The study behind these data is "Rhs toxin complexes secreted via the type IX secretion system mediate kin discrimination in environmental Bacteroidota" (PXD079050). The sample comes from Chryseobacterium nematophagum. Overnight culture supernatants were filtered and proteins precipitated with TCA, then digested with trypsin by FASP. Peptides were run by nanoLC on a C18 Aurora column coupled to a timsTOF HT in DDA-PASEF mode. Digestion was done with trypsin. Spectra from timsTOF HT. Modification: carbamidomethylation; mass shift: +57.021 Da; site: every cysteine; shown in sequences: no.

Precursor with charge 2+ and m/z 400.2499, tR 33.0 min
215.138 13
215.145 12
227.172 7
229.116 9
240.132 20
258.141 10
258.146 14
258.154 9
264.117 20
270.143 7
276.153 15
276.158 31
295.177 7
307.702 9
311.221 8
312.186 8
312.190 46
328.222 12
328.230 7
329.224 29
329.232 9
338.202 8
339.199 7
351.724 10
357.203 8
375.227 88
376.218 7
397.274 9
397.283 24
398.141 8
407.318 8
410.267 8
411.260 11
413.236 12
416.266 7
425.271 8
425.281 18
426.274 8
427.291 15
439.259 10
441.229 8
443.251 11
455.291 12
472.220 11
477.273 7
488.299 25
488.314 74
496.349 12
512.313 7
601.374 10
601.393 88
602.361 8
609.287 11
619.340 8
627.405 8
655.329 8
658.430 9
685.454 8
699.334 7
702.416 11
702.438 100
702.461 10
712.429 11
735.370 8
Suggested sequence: PTIIVEK
Confidence in the match: 95%
PTMs: none
Error: +0.2 ppm
Explained intensity: 50%
Backbone bonds with an ion: 5 of 6
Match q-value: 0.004
Order taken from the database: E6-K7
Peaks accounted for:
276.158	y2 +EK
375.227	y3 +V
488.314	y4 +I
601.393	y5 +I
702.438	y6 +T
351.724	y6 2+
312.190	b3 +PTI
425.271	b4 +I
258.146	y2-H2O
397.283	a4
215.138	int(TI)
328.222	int(TII)
427.291	int(TIIV)